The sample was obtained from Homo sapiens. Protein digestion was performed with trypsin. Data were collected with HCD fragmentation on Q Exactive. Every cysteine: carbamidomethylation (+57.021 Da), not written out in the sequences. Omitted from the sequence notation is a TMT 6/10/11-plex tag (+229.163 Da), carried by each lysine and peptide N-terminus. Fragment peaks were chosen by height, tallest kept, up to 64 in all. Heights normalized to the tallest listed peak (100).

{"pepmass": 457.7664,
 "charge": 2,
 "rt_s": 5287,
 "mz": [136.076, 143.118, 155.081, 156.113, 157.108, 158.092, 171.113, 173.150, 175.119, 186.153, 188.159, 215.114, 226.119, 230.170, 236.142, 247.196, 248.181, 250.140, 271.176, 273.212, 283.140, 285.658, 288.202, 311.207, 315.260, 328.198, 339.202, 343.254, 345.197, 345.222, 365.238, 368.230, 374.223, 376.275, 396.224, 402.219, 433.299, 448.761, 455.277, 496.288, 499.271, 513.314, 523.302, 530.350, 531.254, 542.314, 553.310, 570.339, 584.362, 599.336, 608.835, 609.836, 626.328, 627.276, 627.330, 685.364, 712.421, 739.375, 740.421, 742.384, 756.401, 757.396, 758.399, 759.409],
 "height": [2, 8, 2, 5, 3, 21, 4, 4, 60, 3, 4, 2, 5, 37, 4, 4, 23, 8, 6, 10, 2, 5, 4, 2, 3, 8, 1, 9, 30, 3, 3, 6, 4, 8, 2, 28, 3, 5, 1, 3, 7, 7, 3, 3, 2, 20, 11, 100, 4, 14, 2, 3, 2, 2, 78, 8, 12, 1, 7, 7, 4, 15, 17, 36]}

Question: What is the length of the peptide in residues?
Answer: 7 residues.

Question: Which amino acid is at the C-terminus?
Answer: R, arginine.

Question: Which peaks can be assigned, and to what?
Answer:
m/z 175.12: y1 +R
m/z 288.20: y2 +L
m/z 345.22: y3 +G
m/z 513.31: y5 +PA
m/z 570.34: y6 +G
m/z 345.20: b1 +D
m/z 402.22: b2 +G
m/z 499.27: b3 +P
m/z 627.33: b5 +AG
m/z 740.42: b6 +L
m/z 157.11: y1-H2O
m/z 158.09: y1-NH3
m/z 271.18: y2-NH3
m/z 328.20: y3-NH3
m/z 496.29: y5-NH3
m/z 553.31: y6-NH3
m/z 374.22: a2
m/z 599.34: a5
m/z 712.42: a6
m/z 448.76: parent-H2O²⁺
m/z 143.12: internal GL-CO
m/z 155.08: internal GP
m/z 171.11: internal GL
m/z 226.12: internal GPA
m/z 283.14: internal GPAG
m/z 339.20: internal PAGL
m/z 230.17: intact tag

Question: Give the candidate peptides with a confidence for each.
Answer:
- DGPAGLR 99%

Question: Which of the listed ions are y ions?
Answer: y1, y2, y3, y5 and y6.